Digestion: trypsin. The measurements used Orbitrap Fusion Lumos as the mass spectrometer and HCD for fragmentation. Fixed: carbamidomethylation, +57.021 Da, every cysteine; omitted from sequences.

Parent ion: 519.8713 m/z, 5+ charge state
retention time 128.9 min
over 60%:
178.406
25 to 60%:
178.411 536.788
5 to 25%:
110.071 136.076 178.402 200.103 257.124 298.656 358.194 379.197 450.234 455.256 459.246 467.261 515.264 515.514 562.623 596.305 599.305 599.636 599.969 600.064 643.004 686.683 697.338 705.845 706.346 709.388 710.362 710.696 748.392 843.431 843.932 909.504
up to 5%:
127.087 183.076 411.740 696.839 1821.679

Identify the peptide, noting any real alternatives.
#1 AQGPLAMLQHFDTIYSILHHFR, probability 99%

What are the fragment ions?
536.788 y8²⁺, 686.683 y16³⁺, 643.004 y15³⁺, 596.305 y4, 710.696 y17³⁺ isotope, 467.261 b5, 455.256 y7²⁺, 136.076 imm(Y), 710.362 y17³⁺, 709.388 y5, 843.932 y13²⁺ isotope, 459.246 y3, 450.234 b5-NH3, 706.346 b13²⁺ isotope, 705.845 b13²⁺, 200.103 b2, 843.431 y13²⁺, 909.504 y7, 298.656 y4²⁺, 257.124 b3, 562.623 y13³⁺, 515.264 b10-H2O²⁺, 697.338 b13-NH3²⁺, 358.194 y8³⁺, 110.071 imm(H), 411.740 y6²⁺, 696.839 b13-H2O²⁺, 183.076 b2-NH3

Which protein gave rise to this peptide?
Condensin complex subunit 1 (NCAPD2, Q15021), residues 50 to 71.

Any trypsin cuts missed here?
No missed cleavages.

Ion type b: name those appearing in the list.
b2, b3, b5 and b13.